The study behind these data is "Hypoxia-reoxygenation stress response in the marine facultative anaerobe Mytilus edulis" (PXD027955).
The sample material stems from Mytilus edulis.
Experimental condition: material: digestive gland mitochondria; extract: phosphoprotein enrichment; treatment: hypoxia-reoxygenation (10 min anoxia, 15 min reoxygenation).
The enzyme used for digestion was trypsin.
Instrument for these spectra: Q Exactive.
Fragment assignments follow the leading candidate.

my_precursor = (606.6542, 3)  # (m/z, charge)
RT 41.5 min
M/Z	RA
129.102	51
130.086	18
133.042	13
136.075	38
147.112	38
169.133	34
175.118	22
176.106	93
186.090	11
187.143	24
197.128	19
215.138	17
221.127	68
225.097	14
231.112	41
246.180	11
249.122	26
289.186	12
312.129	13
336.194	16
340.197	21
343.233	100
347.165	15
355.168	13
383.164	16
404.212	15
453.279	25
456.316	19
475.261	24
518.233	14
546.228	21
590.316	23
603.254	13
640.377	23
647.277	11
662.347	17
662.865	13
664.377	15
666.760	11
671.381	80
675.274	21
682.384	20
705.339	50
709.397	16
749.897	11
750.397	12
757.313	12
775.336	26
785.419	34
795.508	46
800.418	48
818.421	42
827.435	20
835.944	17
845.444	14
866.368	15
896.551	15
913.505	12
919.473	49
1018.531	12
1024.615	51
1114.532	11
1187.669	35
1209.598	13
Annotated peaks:
y1	147.112
y3	289.186
y4	404.212
y6	590.316
y7	705.339
y8	818.421
y9	919.473
y10	1018.531
b6	640.377
y1-H2O	129.102
y1-NH3	130.086
immonium C(cam)	133.042
Interpretation: KK(+57.02)TGPAC(+57.02)VTLDSVDAAK
Confidence: low
Other candidates: K(+57.02)KTGPAC(+57.02)VTLDSVDAAK (very low)